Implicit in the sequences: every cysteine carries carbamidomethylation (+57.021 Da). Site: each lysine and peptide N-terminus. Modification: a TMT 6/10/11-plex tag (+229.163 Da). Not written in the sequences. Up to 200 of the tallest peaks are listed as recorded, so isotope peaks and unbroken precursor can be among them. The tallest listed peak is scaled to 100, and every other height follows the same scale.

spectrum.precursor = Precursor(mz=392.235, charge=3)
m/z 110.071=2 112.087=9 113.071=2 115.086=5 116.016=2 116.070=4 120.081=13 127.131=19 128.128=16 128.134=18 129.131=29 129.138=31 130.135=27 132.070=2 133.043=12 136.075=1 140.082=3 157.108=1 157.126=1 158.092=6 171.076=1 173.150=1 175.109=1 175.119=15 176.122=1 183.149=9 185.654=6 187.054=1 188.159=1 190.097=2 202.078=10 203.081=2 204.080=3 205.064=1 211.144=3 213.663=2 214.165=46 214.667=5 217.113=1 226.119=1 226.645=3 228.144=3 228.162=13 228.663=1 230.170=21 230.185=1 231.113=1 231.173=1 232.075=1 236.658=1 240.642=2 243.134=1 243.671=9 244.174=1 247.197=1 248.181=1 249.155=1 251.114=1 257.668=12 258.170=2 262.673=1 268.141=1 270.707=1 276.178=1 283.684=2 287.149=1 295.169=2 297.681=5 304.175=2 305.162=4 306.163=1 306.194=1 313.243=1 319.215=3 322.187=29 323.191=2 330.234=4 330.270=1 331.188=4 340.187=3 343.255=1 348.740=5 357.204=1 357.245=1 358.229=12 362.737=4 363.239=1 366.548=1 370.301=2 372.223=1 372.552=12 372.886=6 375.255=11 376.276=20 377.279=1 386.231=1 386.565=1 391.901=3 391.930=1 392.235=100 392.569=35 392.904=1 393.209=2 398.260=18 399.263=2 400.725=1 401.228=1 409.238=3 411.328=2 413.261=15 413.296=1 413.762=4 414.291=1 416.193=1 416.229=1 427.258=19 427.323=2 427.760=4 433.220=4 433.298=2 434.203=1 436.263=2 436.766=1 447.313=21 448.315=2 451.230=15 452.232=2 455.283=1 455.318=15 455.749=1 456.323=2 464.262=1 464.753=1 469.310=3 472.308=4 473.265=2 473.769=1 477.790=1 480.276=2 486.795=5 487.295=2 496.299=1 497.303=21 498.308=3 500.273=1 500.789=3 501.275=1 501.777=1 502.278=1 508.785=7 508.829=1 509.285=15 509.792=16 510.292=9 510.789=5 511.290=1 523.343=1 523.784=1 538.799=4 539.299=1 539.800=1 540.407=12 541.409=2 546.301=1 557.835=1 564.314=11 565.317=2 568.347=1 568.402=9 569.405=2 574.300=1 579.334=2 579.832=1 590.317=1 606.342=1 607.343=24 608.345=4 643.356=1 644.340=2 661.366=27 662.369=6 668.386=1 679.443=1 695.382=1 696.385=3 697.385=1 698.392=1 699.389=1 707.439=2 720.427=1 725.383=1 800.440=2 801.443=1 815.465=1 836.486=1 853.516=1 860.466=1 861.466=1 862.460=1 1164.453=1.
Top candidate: QRPLQ(deam)FR (confidence 99%)
PTMs: deamidation on Q5; Elemental formula: C50[13C]4H88N15[15N]O13; Calculated mass: 1173.6821 Da; Explained intensity: 53%; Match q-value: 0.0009; Precursor neutral mass: 1173.683 Da; Order taken from the database: none
Marked peaks: 175.119 [y1]; 322.187 [y2]; 451.230 [y3]; 226.119 [y3^2+]; 564.314 [y4]; 661.366 [y5]; 331.188 [y5^2+]; 409.238 [y6^2+]; 358.229 [b1]; 257.668 [b2^2+]; 306.194 [b3^2+]; 362.737 [b4^2+]; 853.516 [b5]; 427.258 [b5^2+]; 500.789 [b6^2+]; 157.108 [y1-18]; 158.092 [y1-17]; 304.175 [y2-18]; 305.162 [y2-17]; 433.220 [y3-18]; 434.203 [y3-17]; 546.301 [y4-18]; 644.340 [y5-17]; 800.440 [y6-17]; 400.725 [y6-17^2+]; 497.303 [b2-17]; 249.155 [b2-17^2+]; 297.681 [b3-17^2+]; 707.439 [b4-17]; 836.486 [b5-17]; 330.234 [a1]; 386.231 [precursor-18^3+]; 392.235 [precursor^3+]; 340.187 [int. PLQ(deam)]; 112.087 [imm. R-17]; 120.081 [imm. F]; 230.170 [cleaved tag]; 127.131 [tag reporter]; 128.128 [tag reporter]; 128.134 [tag reporter]; 129.131 [tag reporter]; 129.138 [tag reporter]; 130.135 [tag reporter]; 176.122 [y1 M+1]; 231.173 [cleaved tag M+1]; 258.170 [b2^2+ M+1]; 306.163 [y2-17 M+1]; 323.191 [y2 M+1]; 363.239 [b4^2+ M+1]; 386.565 [precursor-18^3+ M+1]; 392.569 [precursor^3+ M+1]; 392.904 [precursor^3+ M+2]; 401.228 [y6-17^2+ M+1]; 427.760 [b5^2+ M+1]; 452.232 [y3 M+1]; 498.308 [b2-17 M+1]; 565.317 [y4 M+1]; 662.369 [y5 M+1]; 801.443 [y6-17 M+1]

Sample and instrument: The analysed material came from Chryseobacterium sp. P567. Sample conditions: strain: WX1; material: cells; time: 24 h; medium: doxycycline degradation medium. Peptides were generated by digestion with trypsin. Fragmentation was carried out by HCD, with Orbitrap Exploris 480 as the instrument.